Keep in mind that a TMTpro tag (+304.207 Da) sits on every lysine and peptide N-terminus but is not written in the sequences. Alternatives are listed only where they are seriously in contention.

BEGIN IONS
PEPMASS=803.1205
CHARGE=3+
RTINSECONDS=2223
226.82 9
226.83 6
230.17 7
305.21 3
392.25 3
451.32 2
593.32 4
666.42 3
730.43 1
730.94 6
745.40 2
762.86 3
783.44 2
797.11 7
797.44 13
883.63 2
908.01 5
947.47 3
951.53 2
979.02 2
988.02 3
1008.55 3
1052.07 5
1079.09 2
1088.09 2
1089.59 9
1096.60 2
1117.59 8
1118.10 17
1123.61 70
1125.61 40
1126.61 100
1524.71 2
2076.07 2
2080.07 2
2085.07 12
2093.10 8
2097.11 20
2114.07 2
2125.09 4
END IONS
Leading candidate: SNSPQEERYEKK
Assignment confidence: good
Elemental formula: C86[13C]21H174N22[15N]6O33; Theoretical neutral mass: 2406.3325 Da; Precursor mass error: +3.0 ppm; Explained intensity: 16%; Backbone bonds with an ion: 7 of 11; Stretches of unproven order: P4-E6, R8-E10
Fragment annotation: 305.21 -> cleaved tag | 392.25 -> b1 | 451.32 -> y1 | 593.32 -> b3 | 666.42 -> y5(2+) | 730.94 -> y6(2+) | 762.86 -> b10(2+) | 797.11 -> p-H2O(3+) | 797.44 -> p-NH3(3+) | 883.63 -> y2 | 908.01 -> y9(2+) | 947.47 -> b6 | 951.53 -> y10(2+) | 979.02 -> b11(2+) | 1008.55 -> y11(2+) | 1524.71 -> b10

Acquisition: The proteins had been digested by trypsin. The peptides were measured on Orbitrap Fusion Lumos.